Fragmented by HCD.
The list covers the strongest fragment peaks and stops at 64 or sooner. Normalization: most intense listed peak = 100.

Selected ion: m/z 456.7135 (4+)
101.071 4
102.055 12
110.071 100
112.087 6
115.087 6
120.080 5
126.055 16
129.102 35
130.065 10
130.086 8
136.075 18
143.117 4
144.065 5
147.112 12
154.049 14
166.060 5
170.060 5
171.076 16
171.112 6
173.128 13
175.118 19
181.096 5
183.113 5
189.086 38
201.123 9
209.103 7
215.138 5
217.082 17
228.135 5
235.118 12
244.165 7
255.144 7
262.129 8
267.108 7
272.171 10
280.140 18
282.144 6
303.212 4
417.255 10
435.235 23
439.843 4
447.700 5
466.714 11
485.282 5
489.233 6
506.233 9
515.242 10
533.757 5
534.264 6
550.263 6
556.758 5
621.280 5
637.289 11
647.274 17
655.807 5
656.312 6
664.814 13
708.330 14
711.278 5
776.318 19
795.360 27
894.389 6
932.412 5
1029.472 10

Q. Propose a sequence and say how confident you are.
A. SEAAHPTTPHSASDYPR - secure, 99%

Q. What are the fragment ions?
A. imm. E 102.055 | imm. H 110.071 | imm. R-NH3 112.087 | imm. Y 136.075 | y1 175.118 | a2 189.086 | int. AH 209.103 | b2 217.082 | int. HP 235.118 | y2-NH3 255.144 | y2 272.171 | int. AAH 280.140 | y3 435.235 | y8++ 466.714 | y13+++ 489.233 | b10-H2O++ 506.233 | b10++ 515.242 | int. PTTPH 534.264 | y4 550.263 | y10-H2O++ 556.758 | y5 637.289 | y12-H2O++ 655.807 | y12-H2O++ isotope 656.312 | y12++ 664.814 | y6 708.330 | b8 795.360 | y8 932.412 | b10 1029.472

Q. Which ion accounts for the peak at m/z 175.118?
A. That peak, m/z 175.118, is y1: the last residue (R), charge 1+.